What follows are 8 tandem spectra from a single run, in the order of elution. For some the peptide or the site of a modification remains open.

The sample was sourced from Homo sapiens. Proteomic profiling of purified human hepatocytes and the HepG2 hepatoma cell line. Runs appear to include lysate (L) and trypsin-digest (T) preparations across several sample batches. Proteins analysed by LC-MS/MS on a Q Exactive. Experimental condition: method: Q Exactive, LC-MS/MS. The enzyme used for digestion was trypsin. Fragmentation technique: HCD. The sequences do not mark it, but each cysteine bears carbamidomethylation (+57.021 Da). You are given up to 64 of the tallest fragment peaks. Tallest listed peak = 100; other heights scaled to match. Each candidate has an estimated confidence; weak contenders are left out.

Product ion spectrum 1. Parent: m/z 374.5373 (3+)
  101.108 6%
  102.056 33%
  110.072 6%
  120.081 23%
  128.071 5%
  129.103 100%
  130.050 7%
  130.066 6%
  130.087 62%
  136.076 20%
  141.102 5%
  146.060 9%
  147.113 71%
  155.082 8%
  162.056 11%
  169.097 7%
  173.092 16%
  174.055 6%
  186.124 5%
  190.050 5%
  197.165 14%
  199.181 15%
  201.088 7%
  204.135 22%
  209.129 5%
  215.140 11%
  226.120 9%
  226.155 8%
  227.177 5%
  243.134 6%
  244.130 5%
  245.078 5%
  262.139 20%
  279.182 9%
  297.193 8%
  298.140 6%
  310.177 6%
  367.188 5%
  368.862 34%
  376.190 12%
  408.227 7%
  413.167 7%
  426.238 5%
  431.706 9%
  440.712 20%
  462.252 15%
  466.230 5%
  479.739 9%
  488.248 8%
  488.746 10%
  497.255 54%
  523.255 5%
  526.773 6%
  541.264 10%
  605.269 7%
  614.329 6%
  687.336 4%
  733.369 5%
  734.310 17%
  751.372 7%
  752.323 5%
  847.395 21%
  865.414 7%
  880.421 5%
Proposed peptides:
1. KLEERGFDK: very strong
Matched intensity: 59%
Explained peaks: 147.113 y1 | 262.139 y2 | 466.230 y4 | 751.372 y6 | 376.190 y6 2+ | 880.421 y7 | 440.712 y7 2+ | 497.255 y8 2+ | 488.248 b8 2+ | 129.103 y1-H2O | 130.087 y1-NH3 | 244.130 y2-H2O | 733.369 y6-H2O | 367.188 y6-H2O 2+ | 431.706 y7-H2O 2+ | 488.746 y8-NH3 2+ | 479.739 b8-NH3 2+ | 101.108 a1 | 368.862 p-NH3 3+ | 215.140 int LE-CO | 243.134 int LE | 102.056 immonium E | 120.081 immonium F

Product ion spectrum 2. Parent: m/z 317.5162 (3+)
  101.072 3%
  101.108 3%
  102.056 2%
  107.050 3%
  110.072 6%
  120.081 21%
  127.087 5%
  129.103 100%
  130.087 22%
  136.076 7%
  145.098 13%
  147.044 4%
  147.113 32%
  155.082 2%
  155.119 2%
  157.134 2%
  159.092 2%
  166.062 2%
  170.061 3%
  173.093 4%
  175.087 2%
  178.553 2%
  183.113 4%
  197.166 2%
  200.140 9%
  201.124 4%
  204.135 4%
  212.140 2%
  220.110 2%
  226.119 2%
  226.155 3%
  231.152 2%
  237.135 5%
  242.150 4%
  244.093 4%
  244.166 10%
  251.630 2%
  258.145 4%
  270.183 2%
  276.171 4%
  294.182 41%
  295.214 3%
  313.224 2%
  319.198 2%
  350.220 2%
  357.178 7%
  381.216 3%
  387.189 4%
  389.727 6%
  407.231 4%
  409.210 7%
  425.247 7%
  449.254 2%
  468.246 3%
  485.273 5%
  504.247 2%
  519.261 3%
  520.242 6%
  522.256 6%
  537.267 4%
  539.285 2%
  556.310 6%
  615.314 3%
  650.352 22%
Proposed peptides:
1. TAKLQDFK: very strong
Matched intensity: 72%
Explained peaks: 147.113 y1 | 294.182 y2 | 409.210 y3 | 537.267 y4 | 650.352 y5 | 389.727 y6 2+ | 425.247 y7 2+ | 173.093 b2 | 129.103 y1-H2O | 130.087 y1-NH3 | 276.171 y2-H2O | 519.261 y4-H2O | 520.242 y4-NH3 | 381.216 y6-NH3 2+ | 155.082 b2-H2O | 145.098 a2 | 200.140 int AK | 242.150 int LQ | 244.093 int QD | 313.224 int AKL | 357.178 int LQD | 485.273 int KLQD | 504.247 int LQDF | 101.072 immonium Q | 101.108 immonium K | 120.081 immonium F

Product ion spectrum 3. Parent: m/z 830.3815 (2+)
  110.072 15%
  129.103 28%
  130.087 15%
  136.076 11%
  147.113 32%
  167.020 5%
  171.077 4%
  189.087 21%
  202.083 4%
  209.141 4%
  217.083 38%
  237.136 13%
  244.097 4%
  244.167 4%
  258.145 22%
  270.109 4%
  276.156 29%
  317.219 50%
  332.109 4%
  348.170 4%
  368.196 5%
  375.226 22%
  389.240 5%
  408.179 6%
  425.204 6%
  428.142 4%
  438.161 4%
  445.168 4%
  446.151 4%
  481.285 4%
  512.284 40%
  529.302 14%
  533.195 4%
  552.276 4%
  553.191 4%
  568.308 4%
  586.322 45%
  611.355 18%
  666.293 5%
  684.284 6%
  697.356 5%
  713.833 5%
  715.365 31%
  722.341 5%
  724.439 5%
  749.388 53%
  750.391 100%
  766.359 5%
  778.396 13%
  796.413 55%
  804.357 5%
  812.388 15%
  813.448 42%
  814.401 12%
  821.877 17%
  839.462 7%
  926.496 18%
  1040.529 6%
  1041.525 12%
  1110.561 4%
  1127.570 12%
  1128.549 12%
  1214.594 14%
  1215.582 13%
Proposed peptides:
1. SEN[Deamidated]NSSNSDIVHVEK: moderate
2. SENNSSN[Deamidated]SDIVHVEK: very weak
3. SENN[Deamidated]SSNSDIVHVEK: very weak
Explained peaks under the best match: 147.113 y1 | 276.156 y2 | 375.226 y3 | 512.284 y4 | 611.355 y5 | 724.439 y6 | 839.462 y7 | 926.496 y8 | 1040.529 y9 | 1127.570 y10 | 1214.594 y11 | 722.341 y13 2+ | 217.083 b2 | 332.109 b3 | 446.151 b4 | 129.103 y1-H2O | 130.087 y1-NH3 | 258.145 y2-H2O | 713.833 y13-NH3 2+ | 428.142 b4-H2O | 684.284 b13-NH3 2+ | 189.087 a2 | 110.072 immonium H

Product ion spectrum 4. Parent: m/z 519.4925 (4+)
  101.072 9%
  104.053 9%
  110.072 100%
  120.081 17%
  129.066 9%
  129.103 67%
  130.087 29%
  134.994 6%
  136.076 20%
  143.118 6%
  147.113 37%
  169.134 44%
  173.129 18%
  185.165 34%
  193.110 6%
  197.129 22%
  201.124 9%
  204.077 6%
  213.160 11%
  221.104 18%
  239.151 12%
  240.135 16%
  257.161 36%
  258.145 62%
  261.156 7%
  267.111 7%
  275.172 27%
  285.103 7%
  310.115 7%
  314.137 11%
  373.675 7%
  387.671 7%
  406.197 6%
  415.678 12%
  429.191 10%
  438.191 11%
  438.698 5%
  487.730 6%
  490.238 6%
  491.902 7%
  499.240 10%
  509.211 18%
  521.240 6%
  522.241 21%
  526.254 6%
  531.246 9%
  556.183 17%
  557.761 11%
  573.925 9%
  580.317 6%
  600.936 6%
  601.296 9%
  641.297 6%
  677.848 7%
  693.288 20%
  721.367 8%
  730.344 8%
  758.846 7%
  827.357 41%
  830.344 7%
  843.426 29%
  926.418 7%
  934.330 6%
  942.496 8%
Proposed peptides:
1. M[Oxidation]HARDFTVSALHGDMDQK: very strong
Matched intensity: 57%
Explained peaks: 147.113 y1 | 275.172 y2 | 521.240 y4 | 693.288 y6 | 830.344 y7 | 415.678 y7 2+ | 285.103 b2 | 314.137 b5 2+ | 387.671 b6 2+ | 438.191 b7 2+ | 487.730 b8 2+ | 531.246 b9 2+ | 600.936 b16 3+ | 129.103 y1-H2O | 130.087 y1-NH3 | 257.161 y2-H2O | 258.145 y2-NH3 | 221.104 b2-CH4SO | 429.191 b7-H2O 2+ | 522.241 b9-H2O 2+ | 557.761 b10-H2O 2+ | 173.129 int TV-CO | 201.124 int TV | 310.115 int HGD | 101.072 immonium Q | 104.053 immonium M | 110.072 immonium H | 120.081 immonium F

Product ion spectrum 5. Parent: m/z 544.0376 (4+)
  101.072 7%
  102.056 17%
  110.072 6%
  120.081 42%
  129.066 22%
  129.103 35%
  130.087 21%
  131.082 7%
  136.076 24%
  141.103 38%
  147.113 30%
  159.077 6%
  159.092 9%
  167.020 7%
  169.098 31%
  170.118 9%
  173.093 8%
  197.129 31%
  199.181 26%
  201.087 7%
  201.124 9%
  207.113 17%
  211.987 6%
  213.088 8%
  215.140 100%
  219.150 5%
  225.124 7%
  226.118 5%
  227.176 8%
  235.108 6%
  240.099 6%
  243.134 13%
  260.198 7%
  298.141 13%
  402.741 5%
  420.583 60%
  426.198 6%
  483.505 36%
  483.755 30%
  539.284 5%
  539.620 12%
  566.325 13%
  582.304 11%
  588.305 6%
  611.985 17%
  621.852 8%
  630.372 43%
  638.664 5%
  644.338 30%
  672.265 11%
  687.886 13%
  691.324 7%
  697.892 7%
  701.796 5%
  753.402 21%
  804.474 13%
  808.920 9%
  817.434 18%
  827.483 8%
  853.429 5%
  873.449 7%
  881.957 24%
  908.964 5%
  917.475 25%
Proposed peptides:
1. EIPAEQMDFRANLQRQVK: strong
Matched intensity: 70%
Explained peaks: 147.113 y1 | 630.372 y10 2+ | 420.583 y10 3+ | 687.886 y11 2+ | 753.402 y12 2+ | 817.434 y13 2+ | 881.957 y14 2+ | 588.305 y14 3+ | 917.475 y15 2+ | 611.985 y15 3+ | 644.338 y16 3+ | 483.505 y16 4+ | 243.134 b2 | 129.103 y1-H2O | 130.087 y1-NH3 | 621.852 y10-NH3 2+ | 808.920 y13-NH3 2+ | 873.449 y14-NH3 2+ | 908.964 y15-NH3 2+ | 225.124 b2-H2O | 102.056 a1 | 215.140 a2 | 141.103 int PA-CO | 169.098 int PA | 173.093 int AE-CO | 201.087 int AE | 298.141 int PAE | 426.198 int PAEQ | 672.265 int PAEQMD | 101.072 immonium Q | 120.081 immonium F | 483.755 y16 4+ 13C

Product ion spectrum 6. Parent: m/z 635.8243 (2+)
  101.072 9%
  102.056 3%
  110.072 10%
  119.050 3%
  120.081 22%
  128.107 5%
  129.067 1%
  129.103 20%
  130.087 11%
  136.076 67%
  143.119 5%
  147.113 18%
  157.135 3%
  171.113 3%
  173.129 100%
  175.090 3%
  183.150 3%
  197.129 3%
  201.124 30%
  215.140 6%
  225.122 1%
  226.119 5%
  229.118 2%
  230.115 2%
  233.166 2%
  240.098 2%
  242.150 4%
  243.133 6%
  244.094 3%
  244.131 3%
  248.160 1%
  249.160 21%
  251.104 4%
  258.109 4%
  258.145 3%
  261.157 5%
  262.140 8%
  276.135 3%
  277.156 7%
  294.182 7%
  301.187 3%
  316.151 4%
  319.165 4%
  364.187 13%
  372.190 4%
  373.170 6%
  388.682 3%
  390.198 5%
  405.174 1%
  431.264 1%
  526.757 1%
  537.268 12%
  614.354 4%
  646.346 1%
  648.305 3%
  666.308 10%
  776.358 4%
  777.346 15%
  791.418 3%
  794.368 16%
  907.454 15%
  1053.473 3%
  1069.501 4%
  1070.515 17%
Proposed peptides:
1. SIYLQEFQDK: very strong
Matched intensity: 81%
Explained peaks: 147.113 y1 | 262.140 y2 | 390.198 y3 | 537.268 y4 | 666.308 y5 | 794.368 y6 | 907.454 y7 | 1070.515 y8 | 201.124 b2 | 364.187 b3 | 129.103 y1-H2O | 130.087 y1-NH3 | 244.131 y2-H2O | 372.190 y3-H2O | 373.170 y3-NH3 | 648.305 y5-H2O | 776.358 y6-H2O | 777.346 y6-NH3 | 388.682 y6-H2O 2+ | 526.757 y8-H2O 2+ | 173.129 a2 | 230.115 int QE-CO | 240.098 int QE-H2O | 242.150 int LQ | 244.094 int QD | 249.160 int IY-CO | 258.109 int QE | 276.135 int FQ | 277.156 int IY | 405.174 int QEF | 101.072 immonium Q | 102.056 immonium E | 120.081 immonium F | 136.076 immonium Y

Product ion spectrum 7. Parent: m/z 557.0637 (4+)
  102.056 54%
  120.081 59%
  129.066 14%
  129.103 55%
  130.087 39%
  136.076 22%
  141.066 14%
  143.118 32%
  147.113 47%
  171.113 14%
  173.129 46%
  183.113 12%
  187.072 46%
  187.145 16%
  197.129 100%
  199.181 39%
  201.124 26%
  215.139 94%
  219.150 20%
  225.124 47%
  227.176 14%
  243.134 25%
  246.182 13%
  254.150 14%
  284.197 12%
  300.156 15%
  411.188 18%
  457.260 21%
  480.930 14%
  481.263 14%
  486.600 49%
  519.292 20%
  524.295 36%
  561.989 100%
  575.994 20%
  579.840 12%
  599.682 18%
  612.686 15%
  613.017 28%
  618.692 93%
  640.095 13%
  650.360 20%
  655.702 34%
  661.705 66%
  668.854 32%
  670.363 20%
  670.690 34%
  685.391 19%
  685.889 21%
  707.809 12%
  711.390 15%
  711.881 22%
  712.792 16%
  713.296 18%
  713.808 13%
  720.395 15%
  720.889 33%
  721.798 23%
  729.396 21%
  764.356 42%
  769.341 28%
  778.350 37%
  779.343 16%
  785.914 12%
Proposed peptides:
1. ELEGILLPSDRDRLRSEVK: very strong
Matched intensity: 52%
Explained peaks: 147.113 y1 | 246.182 y2 | 579.840 y9 2+ | 729.396 y12 2+ | 486.600 y12 3+ | 524.295 y13 3+ | 561.989 y14 3+ | 599.682 y15 3+ | 618.692 y16 3+ | 661.705 y17 3+ | 243.134 b2 | 129.103 y1-H2O | 130.087 y1-NH3 | 720.395 y12-H2O 2+ | 720.889 y12-NH3 2+ | 225.124 b2-H2O | 411.188 b4-H2O | 102.056 a1 | 215.139 a2 | 143.118 int GI-CO | 171.113 int GI | 187.072 int EG | 199.181 int IL-CO | 227.176 int IL | 284.197 int GIL | 300.156 int LEG

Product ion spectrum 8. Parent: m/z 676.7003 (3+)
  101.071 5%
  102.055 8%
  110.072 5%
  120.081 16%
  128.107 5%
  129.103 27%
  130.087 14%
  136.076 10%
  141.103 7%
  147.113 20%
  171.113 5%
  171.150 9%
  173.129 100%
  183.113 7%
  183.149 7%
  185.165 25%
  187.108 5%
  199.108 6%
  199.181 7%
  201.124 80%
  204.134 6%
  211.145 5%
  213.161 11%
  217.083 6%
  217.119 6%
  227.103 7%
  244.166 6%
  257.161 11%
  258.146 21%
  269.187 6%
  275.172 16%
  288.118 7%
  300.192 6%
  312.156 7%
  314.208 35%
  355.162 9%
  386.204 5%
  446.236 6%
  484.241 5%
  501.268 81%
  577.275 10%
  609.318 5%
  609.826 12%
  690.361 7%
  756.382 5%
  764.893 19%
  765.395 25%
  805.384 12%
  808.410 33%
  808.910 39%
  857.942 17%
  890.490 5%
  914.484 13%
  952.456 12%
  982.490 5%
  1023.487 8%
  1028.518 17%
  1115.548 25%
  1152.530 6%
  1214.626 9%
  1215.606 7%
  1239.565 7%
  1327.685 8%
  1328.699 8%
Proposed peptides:
1. SILVSPTGPSRVAFDPEQK: strong
Matched intensity: 72%
Explained peaks: 147.113 y1 | 275.172 y2 | 501.268 y4 | 764.893 y14 2+ | 808.410 y15 2+ | 857.942 y16 2+ | 914.484 y17 2+ | 201.124 b2 | 314.208 b3 | 129.103 y1-H2O | 130.087 y1-NH3 | 257.161 y2-H2O | 258.146 y2-NH3 | 386.204 y3-H2O | 484.241 y4-NH3 | 756.382 y14-NH3 2+ | 183.113 b2-H2O | 173.129 a2 | 171.113 int VA | 185.165 int LV-CO | 187.108 int VS | 199.108 int PT | 213.161 int LV | 227.103 int PE | 300.192 int LVS | 355.162 int PEQ | 101.071 immonium Q | 102.055 immonium E | 120.081 immonium F | 765.395 y14 2+ 13C | 808.910 y15 2+ 13C